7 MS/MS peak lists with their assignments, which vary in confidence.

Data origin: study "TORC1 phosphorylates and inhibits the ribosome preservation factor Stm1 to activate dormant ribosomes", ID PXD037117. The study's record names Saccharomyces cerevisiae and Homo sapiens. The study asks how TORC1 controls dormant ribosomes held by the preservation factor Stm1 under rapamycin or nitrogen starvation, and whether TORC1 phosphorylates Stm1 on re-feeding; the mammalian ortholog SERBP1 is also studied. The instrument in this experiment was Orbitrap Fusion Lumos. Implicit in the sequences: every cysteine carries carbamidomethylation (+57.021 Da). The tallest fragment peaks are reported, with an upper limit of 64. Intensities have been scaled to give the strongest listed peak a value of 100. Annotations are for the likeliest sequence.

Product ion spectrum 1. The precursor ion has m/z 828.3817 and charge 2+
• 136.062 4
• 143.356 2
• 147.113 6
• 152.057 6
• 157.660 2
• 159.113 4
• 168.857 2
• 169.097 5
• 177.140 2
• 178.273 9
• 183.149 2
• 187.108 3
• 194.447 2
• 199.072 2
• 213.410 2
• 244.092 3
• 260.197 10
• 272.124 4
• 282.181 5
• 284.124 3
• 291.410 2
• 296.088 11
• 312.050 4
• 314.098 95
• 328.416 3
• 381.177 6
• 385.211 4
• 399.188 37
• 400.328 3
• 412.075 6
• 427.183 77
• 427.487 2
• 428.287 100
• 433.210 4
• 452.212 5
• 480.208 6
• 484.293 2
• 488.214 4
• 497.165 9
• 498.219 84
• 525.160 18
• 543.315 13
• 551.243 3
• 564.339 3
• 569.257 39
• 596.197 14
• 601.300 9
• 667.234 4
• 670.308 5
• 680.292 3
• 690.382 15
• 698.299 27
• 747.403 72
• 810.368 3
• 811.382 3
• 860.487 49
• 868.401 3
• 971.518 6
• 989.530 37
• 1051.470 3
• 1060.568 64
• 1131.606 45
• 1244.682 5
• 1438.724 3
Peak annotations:
mz,ion
147.113,y1 +K
260.197,y2 +L
428.287,y4 +PA
543.315,y5 +D
690.382,y6 +F
747.403,y7 +G
860.487,y8 +L
989.530,y9 +E
1060.568,y10 +A
1131.606,y11 +A
1244.682,y12 +L
412.075,b3 +(ac)-SS(ph)D
525.160,b4 +L
596.197,b5 +A
667.234,b6 +A
971.518,y9-18
199.072,b2-98
314.098,b3-98
427.183,b4-98
498.219,b5-98
569.257,b6-98
698.299,b7-98
811.382,b8-98
868.401,b9-98
497.165,a4
169.097,internal-PA
272.124,internal-AAE
282.181,internal-PAL
284.124,internal-DPA
385.211,internal-LAAE
433.210,internal-LGFD
Top hit: (ac)-SS(ph)DLAAELGFDPALK
Conf.: 0.60
Other contenders: (ac)-S(ph)SDLAAELGFDPALK, probability 0.40

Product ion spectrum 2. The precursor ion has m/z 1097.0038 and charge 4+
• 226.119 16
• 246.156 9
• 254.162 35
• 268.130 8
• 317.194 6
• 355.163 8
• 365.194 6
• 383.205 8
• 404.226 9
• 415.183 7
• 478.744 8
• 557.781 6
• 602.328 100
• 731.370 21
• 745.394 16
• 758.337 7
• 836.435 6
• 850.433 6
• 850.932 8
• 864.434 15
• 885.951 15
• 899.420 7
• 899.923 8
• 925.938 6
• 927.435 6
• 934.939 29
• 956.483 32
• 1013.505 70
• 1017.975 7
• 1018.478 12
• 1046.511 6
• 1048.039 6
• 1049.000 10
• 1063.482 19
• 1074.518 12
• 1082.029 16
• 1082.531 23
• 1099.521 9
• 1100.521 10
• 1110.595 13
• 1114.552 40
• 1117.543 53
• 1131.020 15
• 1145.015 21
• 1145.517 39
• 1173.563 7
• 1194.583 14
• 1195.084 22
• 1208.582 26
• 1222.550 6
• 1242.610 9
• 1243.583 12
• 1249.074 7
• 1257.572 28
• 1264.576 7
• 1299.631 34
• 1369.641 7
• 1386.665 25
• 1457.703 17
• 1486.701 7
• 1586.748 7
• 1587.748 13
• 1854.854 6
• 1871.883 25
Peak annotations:
mz,ion
246.156,y2 +RA
317.194,y3 +A
404.226,y4 +S
602.328,y6 +PT
731.370,y7 +E
956.483,y9 +PQ
478.744,y9^2
1013.505,y10 +G
1114.552,y11 +T
557.781,y11^2
1242.610,y12 +Q
1299.631,y13 +G
1386.665,y14 +S
1457.703,y15 +A
1586.748,y16 +E
1871.883,y19 +PST
1049.000,y22^2 +PGA
1264.576,y37^3
254.162,b2 +RP
383.205,b3 +E
864.434,b9
899.420,b17^2
934.939,b18^2 +A
1063.482,b20^2 +PC
1145.015,b21^2 +Y
1257.572,b24^2 +PGA
1369.641,y14-17
1854.854,y19-17
927.435,y19-18^2
365.194,b3-18
1117.543,b12-98
850.433,b17-98^2
885.951,b18-98^2
925.938,b18-18^2
1208.582,b24-98^2
836.435,a9
226.119,internal-PQ
355.163,internal-PQE
415.183,internal-PSTE
850.932,b17-98^2+i
899.923,b17^2+i
1145.517,b21^2+i
1587.748,y16+i
Top hit: RPEGPGAQAPSS(ph)PRVTEAPCYPGAPSTEASGQTGPQEPTSARA
Conf.: 0.85
Other contenders: RPEGPGAQAPS(ph)SPRVTEAPCYPGAPSTEASGQTGPQEPTSARA, probability 0.15

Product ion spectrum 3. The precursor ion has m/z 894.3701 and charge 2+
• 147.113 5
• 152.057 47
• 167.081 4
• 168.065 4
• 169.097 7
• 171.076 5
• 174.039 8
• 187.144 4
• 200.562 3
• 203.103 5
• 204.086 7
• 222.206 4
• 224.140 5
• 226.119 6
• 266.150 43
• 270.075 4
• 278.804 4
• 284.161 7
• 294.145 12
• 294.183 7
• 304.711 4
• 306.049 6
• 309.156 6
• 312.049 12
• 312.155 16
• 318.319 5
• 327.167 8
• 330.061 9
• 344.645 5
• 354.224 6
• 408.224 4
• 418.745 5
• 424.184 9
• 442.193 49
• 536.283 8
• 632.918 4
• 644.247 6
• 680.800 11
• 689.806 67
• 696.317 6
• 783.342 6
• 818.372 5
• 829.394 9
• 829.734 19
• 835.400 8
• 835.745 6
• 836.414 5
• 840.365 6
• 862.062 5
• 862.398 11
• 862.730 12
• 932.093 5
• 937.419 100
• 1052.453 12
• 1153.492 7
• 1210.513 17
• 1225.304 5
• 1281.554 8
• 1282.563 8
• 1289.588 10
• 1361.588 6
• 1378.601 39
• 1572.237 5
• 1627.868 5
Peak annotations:
mz,ion
147.113,y1 +K
294.183,y2 +F
408.224,y3 +N
536.283,y5 +GA
696.317,y6 +C
783.342,y7 +S
840.365,y8 +G
937.419,y9 +P
1052.453,y10 +D
1153.492,y11 +T
1210.513,y12 +G
1281.554,y13 +A
1378.601,y14 +P
689.806,y14^2
1361.588,y14-17
680.800,y14-18^2
312.155,b3-98
169.097,internal-PA
226.119,internal-PAG
327.167,internal-PAGT
442.193,internal-PAGTD
1282.563,y13+i
Top hit: (ac)-S(ph)SIPAGTDPGSCGANFK
Conf.: 0.75
Other contenders: (ac)-SS(ph)IPAGTDPGSCGANFK, probability 0.25

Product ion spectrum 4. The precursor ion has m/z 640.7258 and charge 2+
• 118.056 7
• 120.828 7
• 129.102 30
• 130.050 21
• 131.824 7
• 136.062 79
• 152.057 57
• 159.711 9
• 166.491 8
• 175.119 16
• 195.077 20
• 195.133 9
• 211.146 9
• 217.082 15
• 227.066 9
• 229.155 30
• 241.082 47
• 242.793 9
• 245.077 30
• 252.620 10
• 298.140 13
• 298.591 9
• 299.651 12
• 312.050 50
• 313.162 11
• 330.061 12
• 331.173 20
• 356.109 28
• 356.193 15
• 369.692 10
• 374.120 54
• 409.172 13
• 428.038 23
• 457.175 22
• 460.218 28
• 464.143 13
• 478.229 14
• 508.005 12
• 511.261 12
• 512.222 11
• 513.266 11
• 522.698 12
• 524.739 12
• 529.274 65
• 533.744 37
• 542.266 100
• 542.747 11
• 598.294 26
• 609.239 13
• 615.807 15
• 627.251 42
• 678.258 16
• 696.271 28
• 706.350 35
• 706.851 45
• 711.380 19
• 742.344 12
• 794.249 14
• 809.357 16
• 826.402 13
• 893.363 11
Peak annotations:
mz,ion
175.119,y1 +R
627.251,y5
794.249,y6 +S(ph)
130.050,b1 +(ac)-S
374.120,b3 +ED
331.173,y3-98
529.274,y5-98
609.239,y5-18
696.271,y6-98
809.357,y7-98
241.082,b2-18
356.109,b3-18
Top hit: (ac)-SEDLS(ph)PTSS(ph)R
Conf.: 0.60
Other contenders: (ac)-SEDLS(ph)PTS(ph)SR, probability 0.35

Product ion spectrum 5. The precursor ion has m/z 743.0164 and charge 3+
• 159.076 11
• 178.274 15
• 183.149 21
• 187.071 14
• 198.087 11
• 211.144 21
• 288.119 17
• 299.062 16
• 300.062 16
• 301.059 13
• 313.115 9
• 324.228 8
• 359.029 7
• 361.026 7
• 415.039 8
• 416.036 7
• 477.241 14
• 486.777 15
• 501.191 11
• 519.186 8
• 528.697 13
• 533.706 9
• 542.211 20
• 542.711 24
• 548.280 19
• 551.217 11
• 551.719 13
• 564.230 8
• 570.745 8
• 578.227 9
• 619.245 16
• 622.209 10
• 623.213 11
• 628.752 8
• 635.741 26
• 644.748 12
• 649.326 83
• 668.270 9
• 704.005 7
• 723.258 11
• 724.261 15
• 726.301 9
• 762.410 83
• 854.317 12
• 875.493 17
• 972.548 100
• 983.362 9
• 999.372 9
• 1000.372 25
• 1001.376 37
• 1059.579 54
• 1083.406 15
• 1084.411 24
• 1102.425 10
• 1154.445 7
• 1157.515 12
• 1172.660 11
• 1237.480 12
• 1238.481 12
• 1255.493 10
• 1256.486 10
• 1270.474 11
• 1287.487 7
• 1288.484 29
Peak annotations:
mz,ion
477.241,y4
548.280,y5 +A
649.326,y6 +T
762.410,y7 +L
875.493,y8 +I
972.548,y9 +P
486.777,y9^2
1059.579,y10 +S
1172.660,y11 +L
1255.493,b10
519.186,b8-18^2
1157.515,b10-98
1237.480,b10-18
619.245,b10-18^2
668.270,b11-17^2
183.149,internal-PI-28
211.144,internal-PI
324.228,internal-PIL
1238.481,b10-18+i
1256.486,b10+i
Top hit: HKNS(ph)FCNSLSPILTATNSR
Conf.: 0.65
Other contenders: HKNSFCNS(ph)LSPILTATNSR, probability 0.35

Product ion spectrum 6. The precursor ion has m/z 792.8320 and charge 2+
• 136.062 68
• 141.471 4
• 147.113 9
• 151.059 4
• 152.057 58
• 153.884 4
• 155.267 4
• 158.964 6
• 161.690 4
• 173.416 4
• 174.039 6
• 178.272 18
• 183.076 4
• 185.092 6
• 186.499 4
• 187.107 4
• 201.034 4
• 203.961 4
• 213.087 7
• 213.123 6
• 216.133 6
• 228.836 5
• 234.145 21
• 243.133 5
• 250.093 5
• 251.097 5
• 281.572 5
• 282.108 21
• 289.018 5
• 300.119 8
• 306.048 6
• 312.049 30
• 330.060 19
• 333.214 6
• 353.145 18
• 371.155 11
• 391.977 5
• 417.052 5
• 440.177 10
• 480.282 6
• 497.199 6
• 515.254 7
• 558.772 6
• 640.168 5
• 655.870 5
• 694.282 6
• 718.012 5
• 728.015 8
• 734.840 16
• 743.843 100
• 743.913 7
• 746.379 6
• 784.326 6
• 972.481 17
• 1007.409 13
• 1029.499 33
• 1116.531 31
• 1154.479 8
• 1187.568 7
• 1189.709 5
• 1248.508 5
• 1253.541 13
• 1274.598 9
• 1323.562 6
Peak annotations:
mz,ion
147.113,y1 +K
234.145,y2 +S
333.214,y3 +V
480.282,y4 +F
746.379,y6 +HE
972.481,y8 +PE
1029.499,y9 +G
515.254,y9^2
1116.531,y10 +S
558.772,y10^2
1187.568,y11 +A
1274.598,y12 +S
216.133,y2-18
213.087,b2-98
300.119,b3-98
371.155,b4-98
1007.409,b10-98
1154.479,b11-98
1253.541,b12-98
743.843,prec-98^2
784.326,prec-17^2
187.107,internal-VS
Top hit: (ac)-S(ph)TSASGPEHEFVSK
Conf.: 0.85
Other contenders: (ac)-ST(ph)SASGPEHEFVSK, probability 0.10

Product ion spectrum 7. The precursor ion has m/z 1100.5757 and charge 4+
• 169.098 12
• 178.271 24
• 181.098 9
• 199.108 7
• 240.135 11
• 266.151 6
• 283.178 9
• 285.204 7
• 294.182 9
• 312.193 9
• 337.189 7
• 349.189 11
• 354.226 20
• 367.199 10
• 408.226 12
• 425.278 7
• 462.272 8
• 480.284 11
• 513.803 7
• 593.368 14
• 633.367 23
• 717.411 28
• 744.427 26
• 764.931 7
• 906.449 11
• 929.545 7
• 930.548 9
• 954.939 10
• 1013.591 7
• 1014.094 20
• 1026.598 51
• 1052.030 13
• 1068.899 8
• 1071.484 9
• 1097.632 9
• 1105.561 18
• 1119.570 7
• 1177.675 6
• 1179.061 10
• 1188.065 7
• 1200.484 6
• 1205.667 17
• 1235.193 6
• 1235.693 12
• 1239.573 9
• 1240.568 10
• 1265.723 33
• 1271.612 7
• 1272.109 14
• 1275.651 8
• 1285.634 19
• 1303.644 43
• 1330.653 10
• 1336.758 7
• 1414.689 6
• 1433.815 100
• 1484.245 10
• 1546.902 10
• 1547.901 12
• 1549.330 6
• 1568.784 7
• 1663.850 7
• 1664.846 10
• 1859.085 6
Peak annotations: none made
Top hit: no confident match